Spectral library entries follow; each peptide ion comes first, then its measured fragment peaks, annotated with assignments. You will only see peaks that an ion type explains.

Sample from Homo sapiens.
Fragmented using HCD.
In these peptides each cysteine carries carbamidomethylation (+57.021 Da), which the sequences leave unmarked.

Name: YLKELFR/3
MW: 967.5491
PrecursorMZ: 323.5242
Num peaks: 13
120.081 44 imm F
136.076 999 imm Y
175.119 135 y1
242.187 32 int LK
249.161 130 a2
338.196 147 y5-NH3++
346.709 232 y5++
394.246 74 y6-H2O++
403.251 126 y6++
435.272 210 y3
546.305 116 y4-H2O
564.315 684 y4
692.412 143 y5
Confidence: 99%